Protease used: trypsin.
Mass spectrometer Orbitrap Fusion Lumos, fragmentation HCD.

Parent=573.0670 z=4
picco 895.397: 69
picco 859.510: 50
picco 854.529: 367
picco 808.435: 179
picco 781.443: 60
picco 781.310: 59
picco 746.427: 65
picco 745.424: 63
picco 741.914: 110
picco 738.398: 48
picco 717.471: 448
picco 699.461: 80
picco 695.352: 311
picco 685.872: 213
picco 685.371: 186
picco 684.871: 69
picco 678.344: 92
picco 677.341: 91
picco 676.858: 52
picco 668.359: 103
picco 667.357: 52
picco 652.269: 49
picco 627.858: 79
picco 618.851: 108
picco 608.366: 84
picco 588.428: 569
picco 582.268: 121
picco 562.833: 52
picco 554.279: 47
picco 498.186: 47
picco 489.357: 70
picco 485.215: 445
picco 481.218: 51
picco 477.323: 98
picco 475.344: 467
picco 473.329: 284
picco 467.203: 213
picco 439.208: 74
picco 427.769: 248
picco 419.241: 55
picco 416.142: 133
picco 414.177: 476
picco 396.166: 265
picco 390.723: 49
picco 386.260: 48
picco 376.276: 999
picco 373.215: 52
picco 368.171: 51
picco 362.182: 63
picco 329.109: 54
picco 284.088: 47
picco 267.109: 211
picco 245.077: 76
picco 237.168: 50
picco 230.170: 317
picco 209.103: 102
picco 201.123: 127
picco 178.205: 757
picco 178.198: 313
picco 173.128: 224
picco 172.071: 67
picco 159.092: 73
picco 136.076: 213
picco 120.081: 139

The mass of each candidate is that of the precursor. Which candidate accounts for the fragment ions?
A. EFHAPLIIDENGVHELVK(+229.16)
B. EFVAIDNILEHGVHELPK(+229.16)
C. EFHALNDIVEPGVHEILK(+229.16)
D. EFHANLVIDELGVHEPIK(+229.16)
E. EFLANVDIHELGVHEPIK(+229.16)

Candidate A, EFHAPLIIDENGVHELVK(+229.16). Matched b and y ion counts: 13 for A, 3 for B, 4 for C, 4 for D and 2 for E.

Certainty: high
Peak labels: y_1 (376.276), y_2 (475.344), y_3 (588.428), y_4 (717.471), y_5 (854.529), y_5^2 (427.769), y_8^2 (562.833), y_10^2 (684.871), b_3 (414.177), b_4 (485.215), b_5 (582.268), b_6 (695.352), b_7 (808.435), y_4-18 (699.461), b_3-18 (396.166), b_4-18 (467.203), b_6-18 (677.341), a_6 (667.357), internal NG (172.071), internal HA (209.103), internal DE (245.077), internal HE (267.109), internal DENG (416.142), internal HAPL (419.241), immonium F (120.081), cleaved tag (230.170)